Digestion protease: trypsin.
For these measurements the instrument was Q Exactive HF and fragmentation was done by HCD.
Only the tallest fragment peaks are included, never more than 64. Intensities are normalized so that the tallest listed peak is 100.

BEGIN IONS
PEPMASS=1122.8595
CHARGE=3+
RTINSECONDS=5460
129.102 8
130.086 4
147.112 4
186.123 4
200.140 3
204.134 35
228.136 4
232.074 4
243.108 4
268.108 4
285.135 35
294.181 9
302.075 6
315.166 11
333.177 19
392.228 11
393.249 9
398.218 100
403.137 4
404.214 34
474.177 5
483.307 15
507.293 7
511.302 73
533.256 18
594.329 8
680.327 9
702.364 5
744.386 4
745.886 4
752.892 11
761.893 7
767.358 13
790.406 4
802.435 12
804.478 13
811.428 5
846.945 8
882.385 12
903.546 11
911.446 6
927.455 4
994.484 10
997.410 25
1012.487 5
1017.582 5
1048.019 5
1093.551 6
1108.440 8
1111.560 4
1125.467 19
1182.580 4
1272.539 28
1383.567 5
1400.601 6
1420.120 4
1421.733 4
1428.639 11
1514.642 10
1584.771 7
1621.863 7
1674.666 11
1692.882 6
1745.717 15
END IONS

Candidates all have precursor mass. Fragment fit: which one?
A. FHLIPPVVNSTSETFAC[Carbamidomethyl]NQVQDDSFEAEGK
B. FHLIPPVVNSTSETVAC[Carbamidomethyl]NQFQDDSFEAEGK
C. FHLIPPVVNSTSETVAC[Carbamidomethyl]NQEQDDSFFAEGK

B, namely FHLIPPVVNSTSETVAC[Carbamidomethyl]NQFQDDSFEAEGK. Matches among the b and y ions: 19 for A, 29 for B and 23 for C.

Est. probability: 0.99
Labelled peaks:
- 129.10: y_1-H2O
- 130.09: y_1-NH3
- 147.11: y_1
- 186.12: y_2-H2O
- 204.13: y_2
- 232.07: internal AC[Carbamidomethyl]
- 243.11: internal NQ
- 285.14: b_2
- 294.18: internal PPV
- 315.17: y_3-H2O
- 333.18: y_3
- 393.25: internal PPVV
- 398.22: b_3
- 403.14: internal C[Carbamidomethyl]NQ
- 404.21: y_4
- 474.18: internal AC[Carbamidomethyl]NQ
- 483.31: a_4
- 507.29: internal PPVVN
- 511.30: b_4
- 533.26: y_5
- 594.33: b_11-H2O++
- 680.33: y_6
- 702.36: b_13-H2O++
- 752.89: b_14-H2O++
- 761.89: b_14++
- 767.36: y_7
- 802.44: b_15-H2O++
- 804.48: b_7
- 811.43: b_15++
- 846.95: b_16++
- 882.39: y_8
- 903.55: b_8
- 997.41: y_9
- 1017.58: b_9
- 1048.02: b_19++
- 1108.44: y_10-NH3
- 1125.47: y_10
- 1272.54: y_11
- 1383.57: y_12-NH3
- 1400.60: y_12
- 1420.12: y_26-NH3++
- 1421.73: b_13
- 1428.64: y_26++
- 1514.64: y_13
- 1621.86: b_15
- 1674.67: y_14
- 1692.88: b_16
- 1745.72: y_15